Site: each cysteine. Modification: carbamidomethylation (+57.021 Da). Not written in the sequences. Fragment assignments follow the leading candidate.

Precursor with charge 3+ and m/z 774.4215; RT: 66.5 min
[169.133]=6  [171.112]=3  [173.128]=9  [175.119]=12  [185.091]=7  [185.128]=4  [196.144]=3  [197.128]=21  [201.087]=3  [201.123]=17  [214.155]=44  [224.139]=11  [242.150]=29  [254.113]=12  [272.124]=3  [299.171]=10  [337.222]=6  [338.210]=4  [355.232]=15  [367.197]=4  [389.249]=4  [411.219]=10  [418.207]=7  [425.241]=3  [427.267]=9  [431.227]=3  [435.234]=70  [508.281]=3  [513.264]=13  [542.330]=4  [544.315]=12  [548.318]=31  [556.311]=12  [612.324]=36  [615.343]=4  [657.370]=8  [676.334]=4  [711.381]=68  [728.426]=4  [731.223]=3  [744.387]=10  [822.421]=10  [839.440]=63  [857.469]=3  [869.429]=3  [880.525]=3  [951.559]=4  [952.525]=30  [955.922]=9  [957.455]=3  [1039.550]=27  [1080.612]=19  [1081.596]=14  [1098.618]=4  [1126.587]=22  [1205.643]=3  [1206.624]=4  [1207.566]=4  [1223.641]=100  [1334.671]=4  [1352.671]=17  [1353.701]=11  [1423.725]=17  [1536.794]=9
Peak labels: 173.128 (int(LS-CO)), 175.119 (y1), 185.091 (int(PS)), 185.128 (int(LA)), 201.087 (int(AE)), 201.123 (int(LS)), 214.155 (a2), 224.139 (b2-H2O), 242.150 (b2), 254.113 (int(PSS-H2O)), 272.124 (int(PSS)), 337.222 (b3-H2O), 338.210 (b3-NH3), 355.232 (b3), 418.207 (y3-NH3), 425.241 (b4-NH3), 427.267 (int(K(+114.04)LA)), 431.227 (int(STK(+114.04))), 435.234 (y3), 513.264 (int(PSSLQ)), 548.318 (y4), 556.311 (int(K(+114.04)LAE)), 612.324 (y10++), 676.334 (int(PSSLQY)), 711.381 (y5), 839.440 (y6), 880.525 (b7-H2O), 951.559 (b8-H2O), 952.525 (y7), 1039.550 (y8), 1080.612 (b9-H2O), 1081.596 (b9-NH3), 1098.618 (b9), 1126.587 (y9), 1206.624 (y10-NH3), 1223.641 (y10), 1334.671 (y11-H2O), 1352.671 (y11), 1423.725 (y12), 1536.794 (y13)
Candidate: QLLSTK(+114.04)LAEPSSLQYLPYR
How sure: 0.99
Monoisotopic mass: 2320.2427 Da; Protein match: 3-hydroxy-3-methylglutaryl-coenzyme A reductase (Hmgcr, Q01237); Position in protein: 496-514; Taxon: Mus musculus; Observed mass: 2320.243 Da; Order not shown by the fragments: Q1-L2, S4-K6, P17-Y18

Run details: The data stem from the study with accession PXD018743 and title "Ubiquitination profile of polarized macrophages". Species: Mus musculus. The sample: material: macrophages; treatment: interleukin-4; extract: K-ε-GG ubiquitin remnant peptide enrichment. Digested with trypsin. Acquisition: HCD on Q Exactive.